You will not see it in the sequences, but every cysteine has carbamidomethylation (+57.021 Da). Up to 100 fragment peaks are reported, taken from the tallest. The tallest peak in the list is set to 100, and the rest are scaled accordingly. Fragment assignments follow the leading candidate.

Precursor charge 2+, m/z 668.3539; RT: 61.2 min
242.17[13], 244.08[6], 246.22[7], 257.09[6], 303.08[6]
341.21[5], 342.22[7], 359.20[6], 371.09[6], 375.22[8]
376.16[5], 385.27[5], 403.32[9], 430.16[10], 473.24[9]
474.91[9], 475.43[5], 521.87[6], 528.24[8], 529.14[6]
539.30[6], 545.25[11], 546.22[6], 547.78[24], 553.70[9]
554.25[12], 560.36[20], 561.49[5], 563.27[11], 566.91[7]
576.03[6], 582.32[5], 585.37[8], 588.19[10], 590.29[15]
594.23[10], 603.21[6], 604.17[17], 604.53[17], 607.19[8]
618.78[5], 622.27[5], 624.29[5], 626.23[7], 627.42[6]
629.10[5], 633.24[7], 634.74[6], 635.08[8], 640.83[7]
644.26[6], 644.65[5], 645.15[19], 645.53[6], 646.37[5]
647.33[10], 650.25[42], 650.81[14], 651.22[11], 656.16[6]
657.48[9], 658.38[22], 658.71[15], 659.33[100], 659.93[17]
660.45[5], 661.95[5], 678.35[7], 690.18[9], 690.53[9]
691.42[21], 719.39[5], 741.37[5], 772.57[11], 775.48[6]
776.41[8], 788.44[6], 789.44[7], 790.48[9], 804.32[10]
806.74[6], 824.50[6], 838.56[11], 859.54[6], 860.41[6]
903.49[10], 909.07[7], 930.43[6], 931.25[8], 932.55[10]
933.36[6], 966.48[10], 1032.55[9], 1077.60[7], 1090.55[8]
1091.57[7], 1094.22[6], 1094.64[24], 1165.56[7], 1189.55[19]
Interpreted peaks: b2 (242.17), y2 (246.22), y3 (359.20), y4 (430.16), y9(2+) (547.78), b5 (645.53), p-H2O(2+) (659.33), y6 (691.42), b6-NH3 (775.48), y7 (838.56), y8 (966.48), y9-NH3 (1077.60), b9 (1090.55), b9 13C (1091.57), y9 (1094.64), b10 (1189.55)
Possible identities:
1) LQQQFM[+15.9949]NALVK	near certain, 99%
Modifications: oxidation on M6
Elemental formula: C59H98N16O17S
Calculated mass: 1334.7017 Da
Backbone bonds with an ion: 8 of 10
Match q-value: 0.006
Protein: Uncharacterized protein (AB1Y20_023197, A0AB34JER7)
Protein positions: 464-474
Species: Prymnesium parvum
Neutral mass: 1334.693 Da

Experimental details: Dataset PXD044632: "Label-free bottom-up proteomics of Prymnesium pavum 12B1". Organism of origin: Prymnesium parvum. enzyme=trypsin. Acquired on Orbitrap Fusion with CID. Fragment masses are of low resolution, good to about 0.5 m/z.